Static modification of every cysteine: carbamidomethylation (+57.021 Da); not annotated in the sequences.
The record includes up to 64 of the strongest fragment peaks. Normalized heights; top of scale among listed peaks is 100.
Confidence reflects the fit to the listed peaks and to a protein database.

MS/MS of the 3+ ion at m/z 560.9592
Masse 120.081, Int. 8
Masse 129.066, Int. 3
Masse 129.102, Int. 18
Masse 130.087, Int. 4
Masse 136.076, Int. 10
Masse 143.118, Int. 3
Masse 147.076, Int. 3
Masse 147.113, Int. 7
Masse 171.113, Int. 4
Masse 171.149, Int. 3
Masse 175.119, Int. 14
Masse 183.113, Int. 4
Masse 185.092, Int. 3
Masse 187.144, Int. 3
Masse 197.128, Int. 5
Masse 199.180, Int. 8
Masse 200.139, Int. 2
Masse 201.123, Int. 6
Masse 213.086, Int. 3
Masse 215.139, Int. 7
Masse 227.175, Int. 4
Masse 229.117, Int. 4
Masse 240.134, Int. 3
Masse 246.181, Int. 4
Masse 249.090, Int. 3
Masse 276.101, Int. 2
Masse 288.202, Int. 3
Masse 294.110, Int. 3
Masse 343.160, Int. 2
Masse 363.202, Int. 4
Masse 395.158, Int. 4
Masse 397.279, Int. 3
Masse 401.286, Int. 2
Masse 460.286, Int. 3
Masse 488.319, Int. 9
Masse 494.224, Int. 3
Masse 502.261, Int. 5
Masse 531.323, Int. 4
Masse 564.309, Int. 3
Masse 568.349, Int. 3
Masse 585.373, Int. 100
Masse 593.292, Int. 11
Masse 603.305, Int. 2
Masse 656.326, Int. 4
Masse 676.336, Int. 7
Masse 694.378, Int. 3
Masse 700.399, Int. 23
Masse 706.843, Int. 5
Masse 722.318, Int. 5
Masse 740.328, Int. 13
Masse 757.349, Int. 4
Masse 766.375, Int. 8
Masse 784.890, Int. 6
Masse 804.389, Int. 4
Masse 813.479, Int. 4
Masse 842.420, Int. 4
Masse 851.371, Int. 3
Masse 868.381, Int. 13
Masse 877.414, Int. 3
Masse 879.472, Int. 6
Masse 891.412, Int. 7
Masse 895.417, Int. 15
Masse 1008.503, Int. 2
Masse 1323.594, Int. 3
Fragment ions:
175.119 y1
288.202 y2
401.286 y3
488.319 y4
585.373 y5
700.399 y6
813.479 y7
200.139 b2
363.202 b3
593.292 b5
740.328 b6
868.381 b7
568.349 y5-NH3
183.113 b2-NH3
722.318 b6-H2O
804.389 b7-CH4SO
185.092 int PS
199.180 int LL-CO
201.123 int SL
213.086 int DP
227.175 int LL
229.117 int ID
276.101 int M(+15.99)Q
136.076 imm. Y
Leading candidate: KAYTEM(+15.99)QIDPSLLR 99%
Modified residues: oxidation on M6
Chemical formula: C73H121N19O24S
Monoisotopic mass: 1679.8553 Da
Precursor mass error: +0.3 ppm
Source protein: DNA replication licensing factor MCM7 (MCM7, A0A8S8ZTP9)
Location: 369-382
Organism: Sordaria macrospora
Precursor neutral mass: 1679.856 Da
Order taken from the database: K1-A2, T4-E5

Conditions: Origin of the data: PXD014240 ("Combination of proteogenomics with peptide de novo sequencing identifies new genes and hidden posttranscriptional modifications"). Sample from Sordaria macrospora. Protease for the digest: trypsin.